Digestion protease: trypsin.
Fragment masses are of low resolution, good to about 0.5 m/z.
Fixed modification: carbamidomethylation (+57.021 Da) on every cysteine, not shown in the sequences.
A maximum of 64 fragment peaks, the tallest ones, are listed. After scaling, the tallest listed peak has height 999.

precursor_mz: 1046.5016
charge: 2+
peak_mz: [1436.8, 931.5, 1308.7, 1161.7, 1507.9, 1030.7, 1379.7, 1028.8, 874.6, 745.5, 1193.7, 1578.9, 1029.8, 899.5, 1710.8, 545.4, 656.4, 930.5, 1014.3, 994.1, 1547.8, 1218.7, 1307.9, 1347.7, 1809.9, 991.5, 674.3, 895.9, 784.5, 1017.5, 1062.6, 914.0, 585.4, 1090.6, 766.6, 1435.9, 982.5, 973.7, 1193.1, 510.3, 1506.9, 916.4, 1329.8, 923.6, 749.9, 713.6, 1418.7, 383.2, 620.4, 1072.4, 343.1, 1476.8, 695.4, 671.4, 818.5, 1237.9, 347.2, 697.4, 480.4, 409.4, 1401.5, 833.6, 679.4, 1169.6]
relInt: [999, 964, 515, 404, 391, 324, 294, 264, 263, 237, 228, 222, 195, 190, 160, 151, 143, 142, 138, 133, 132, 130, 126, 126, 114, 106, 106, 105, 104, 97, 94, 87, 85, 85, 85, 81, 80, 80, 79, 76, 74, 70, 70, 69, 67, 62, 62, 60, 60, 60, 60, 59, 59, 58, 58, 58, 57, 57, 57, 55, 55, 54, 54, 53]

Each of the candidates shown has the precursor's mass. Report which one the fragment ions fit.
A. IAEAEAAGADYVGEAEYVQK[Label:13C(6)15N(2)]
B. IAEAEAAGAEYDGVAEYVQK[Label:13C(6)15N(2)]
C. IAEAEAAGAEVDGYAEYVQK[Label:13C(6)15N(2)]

A (IAEAEAAGADYVGEAEYVQK[Label:13C(6)15N(2)]).

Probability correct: 99%
Peak labels: 545.4 -> y4+ | 585.4 -> b6+ | 656.4 -> b7+ | 695.4 -> b8-H2O+ | 713.6 -> b8+ | 745.5 -> y6+ | 766.6 -> b9-H2O+ | 784.5 -> b9+ | 874.6 -> y7+ | 899.5 -> b10+ | 931.5 -> y8+ | 1030.7 -> y9+ | 1062.6 -> b11+ | 1161.7 -> b12+ | 1193.7 -> y10+ | 1218.7 -> b13+ | 1308.7 -> y11+ | 1329.8 -> b14-H2O+ | 1347.7 -> b14+ | 1379.7 -> y12+ | 1436.8 -> y13+ | 1507.9 -> y14+ | 1547.8 -> b16+ | 1578.9 -> y15+ | 1710.8 -> b17+ | 1809.9 -> b18+